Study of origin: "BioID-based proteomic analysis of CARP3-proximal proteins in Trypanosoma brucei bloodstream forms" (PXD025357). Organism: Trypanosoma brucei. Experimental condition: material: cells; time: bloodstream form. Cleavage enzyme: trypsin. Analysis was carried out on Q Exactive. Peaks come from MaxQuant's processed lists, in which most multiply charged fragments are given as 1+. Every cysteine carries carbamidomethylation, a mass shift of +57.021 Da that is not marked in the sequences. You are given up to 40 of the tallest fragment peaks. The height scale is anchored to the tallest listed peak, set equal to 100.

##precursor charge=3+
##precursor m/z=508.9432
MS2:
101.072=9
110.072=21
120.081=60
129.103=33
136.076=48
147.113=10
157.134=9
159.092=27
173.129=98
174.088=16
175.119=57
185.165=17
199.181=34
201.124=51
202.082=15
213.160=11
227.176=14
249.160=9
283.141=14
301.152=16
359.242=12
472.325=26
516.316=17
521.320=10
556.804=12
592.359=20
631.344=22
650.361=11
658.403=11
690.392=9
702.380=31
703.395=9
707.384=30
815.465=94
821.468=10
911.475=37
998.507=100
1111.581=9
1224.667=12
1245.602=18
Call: NSVLLSGFDAAFKR
Certainty: 99%
Modified residues: none
Monoisotopic mass: 1523.8096 Da
Matched intensity: 37%
Backbone bonds with an ion: 9 of 13
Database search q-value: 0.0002
Source protein: Adenosine monophosphate deaminase, putative (Tb09.160.5250, Q38EM6)
Position in protein: 1313-1326
Protein's organism: Trypanosoma brucei
Measured neutral mass: 1523.808 Da
Fragment matches: 120.081 [Imm-F], 174.088 [a2], 175.119 [y1], 202.082 [b2], 283.141 [b3-H2O], 301.152 [b3], 521.320 [y4], 592.359 [y5], 707.384 [y6], 911.475 [y8], 998.507 [y9], 1111.581 [y10], 1224.667 [y11]